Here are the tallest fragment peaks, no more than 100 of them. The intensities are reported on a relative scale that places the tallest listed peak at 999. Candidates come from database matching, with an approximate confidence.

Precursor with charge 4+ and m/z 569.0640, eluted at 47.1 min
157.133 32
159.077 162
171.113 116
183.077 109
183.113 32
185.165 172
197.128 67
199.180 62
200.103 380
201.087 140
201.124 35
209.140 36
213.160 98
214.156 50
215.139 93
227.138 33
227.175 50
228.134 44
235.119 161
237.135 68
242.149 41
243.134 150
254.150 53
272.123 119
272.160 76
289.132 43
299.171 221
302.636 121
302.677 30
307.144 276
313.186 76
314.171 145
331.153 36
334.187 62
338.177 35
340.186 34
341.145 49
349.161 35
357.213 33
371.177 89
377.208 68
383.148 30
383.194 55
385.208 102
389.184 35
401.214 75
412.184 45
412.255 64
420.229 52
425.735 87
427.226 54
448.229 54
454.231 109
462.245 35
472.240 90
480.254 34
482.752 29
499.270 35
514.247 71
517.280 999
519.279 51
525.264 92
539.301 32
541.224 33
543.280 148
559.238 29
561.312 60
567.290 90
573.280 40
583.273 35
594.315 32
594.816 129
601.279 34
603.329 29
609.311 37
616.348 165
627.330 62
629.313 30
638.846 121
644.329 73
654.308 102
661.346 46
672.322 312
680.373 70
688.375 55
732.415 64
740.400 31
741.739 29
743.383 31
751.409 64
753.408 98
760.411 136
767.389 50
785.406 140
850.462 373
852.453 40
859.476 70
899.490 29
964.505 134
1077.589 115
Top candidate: SALEAAEIIVAQINPHVPLC[Carbamidomethyl]K
Certainty: almost certain
Molecular formula: C101H169N27O30S
Calculated monoisotopic mass: 2272.2249 Da
Intensity explained: 79%
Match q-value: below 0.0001
From protein: Acetyl coenzyme A hydrolase transferase (EmuJ_001087900, A0A068YM40)
Residues: 175-195
Species: Echinococcus multilocularis
Neutral mass: 2272.227 Da
Order not shown by the fragments: S1-A2, E4-A5, C20-K21
Fragment ions:
| m/z | ion |
|---|---|
| 517.28 | y4 |
| 200.10 | internal-AQ |
| 850.46 | y7 |
| 672.32 | b7 |
| 307.14 | y2 |
| 299.17 | internal-VAQ |
| 185.17 | internal-IV-CO |
| 616.35 | y5 |
| 159.08 | b2 |
| 235.12 | internal-PH |
| 243.13 | internal-LE |
| 543.28 | b6 |
| 314.17 | internal-ALE |
| 785.41 | b8 |
| 201.09 | internal-EA |
| 964.51 | y8 |
| 594.82 | y10-NH3 2+ |
| 638.85 | y11 2+ |
| 272.12 | internal-EAA |
| 171.11 | internal-VA |
| 1077.59 | y9 |
| 183.08 | internal-EA-H2O |
| 454.23 | b5-H2O |
| 654.31 | b7-H2O |
| 385.21 | internal-ALEA |
| 753.41 | y6 |
| 213.16 | internal-IV |
| 215.14 | internal-LE-CO |
| 525.26 | b6-H2O |
| 472.24 | b5 |
| 371.18 | internal-PLC[Carbamidomethyl] |
| 425.74 | y7 2+ |
| 272.16 | b3 |
| 313.19 | internal-AQI |
| 644.33 | a7 |
| 377.21 | y6 2+ |
| 237.14 | internal-HV |
| 197.13 | internal-VP |
| 412.26 | internal-IVAQ |
| 199.18 | internal-II-CO |
| 334.19 | internal-PHV |
| 383.19 | b4-H2O |
| 688.38 | y12 2+ |
| 448.23 | internal-NPHV |
| 254.15 | b3-H2O |
| 420.23 | y3 |
| 227.18 | internal-II |
| 767.39 | b8-H2O |
| 214.16 | internal-QI-CO |
| 228.13 | internal-IN |
| 289.13 | y2-H2O |
| 242.15 | internal-QI |
| 209.14 | internal-HV-CO |
| 462.25 | internal-INPH |
| 499.27 | y4-H2O |
| 349.16 | internal-NPH |
| 539.30 | y9 2+ |
| 482.75 | y8 2+ |
| 603.33 | y10 2+ |
Probably mixed in: EVVTEAVEVAISTGFR, 3+, precursor 569.64. Ions: y4 480.25, y5 567.29, b6 629.31, y6 680.37, y7 751.41

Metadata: Sample origin: Echinococcus multilocularis. Experimental condition: material: metacestode vesicle tissue; method: nanoLC C18, Q Exactive, data-dependent label-free. The proteins were cleaved with trypsin. Fragmentation was done with HCD.